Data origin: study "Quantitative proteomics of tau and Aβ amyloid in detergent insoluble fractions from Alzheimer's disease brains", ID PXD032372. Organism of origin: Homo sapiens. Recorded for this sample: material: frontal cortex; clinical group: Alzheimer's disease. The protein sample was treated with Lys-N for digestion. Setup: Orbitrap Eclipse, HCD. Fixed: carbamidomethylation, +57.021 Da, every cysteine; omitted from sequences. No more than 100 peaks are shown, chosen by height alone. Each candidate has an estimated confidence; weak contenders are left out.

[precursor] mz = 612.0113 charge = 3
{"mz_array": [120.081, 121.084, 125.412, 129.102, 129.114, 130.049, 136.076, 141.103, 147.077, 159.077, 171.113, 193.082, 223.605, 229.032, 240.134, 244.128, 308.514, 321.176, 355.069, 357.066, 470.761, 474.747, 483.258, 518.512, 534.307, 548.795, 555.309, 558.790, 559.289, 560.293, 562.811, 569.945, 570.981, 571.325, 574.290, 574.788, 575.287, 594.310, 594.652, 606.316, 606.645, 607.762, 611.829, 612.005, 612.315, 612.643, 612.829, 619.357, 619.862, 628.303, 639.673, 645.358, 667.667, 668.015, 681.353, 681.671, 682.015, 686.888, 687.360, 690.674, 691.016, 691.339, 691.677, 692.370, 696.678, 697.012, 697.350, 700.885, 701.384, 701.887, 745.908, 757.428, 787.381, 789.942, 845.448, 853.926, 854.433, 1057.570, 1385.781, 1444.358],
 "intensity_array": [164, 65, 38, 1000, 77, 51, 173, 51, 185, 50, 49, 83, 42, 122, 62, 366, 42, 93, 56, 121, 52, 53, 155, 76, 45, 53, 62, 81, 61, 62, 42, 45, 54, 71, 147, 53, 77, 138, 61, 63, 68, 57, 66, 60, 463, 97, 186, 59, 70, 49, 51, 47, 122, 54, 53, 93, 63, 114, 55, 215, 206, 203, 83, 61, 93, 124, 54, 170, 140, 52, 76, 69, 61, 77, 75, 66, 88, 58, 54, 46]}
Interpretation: KQSPTLQRNALYIKSS - probable, 90%
Chemical formula: C80H136N24O25; Theoretical neutral mass: 1833.0108 Da; Bond coverage: 5 of 15; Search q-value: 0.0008; Protein: Ubiquitin carboxyl-terminal hydrolase 14 (USP14, P54578); Species: Homo sapiens; Observed mass: 1833.012 Da
Ion assignments:
y2 193.08
y3 321.18
b10^2 562.81
b11^2 619.36
b12^2 700.89
b13^2 757.43
b2-17 240.13
b2-18^2 120.08
b12-17^2 692.37
Imm-R 129.11
Imm-Y 136.08
b11^2 iso1 619.86
b12^2 iso1 701.38
b12^2 iso2 701.89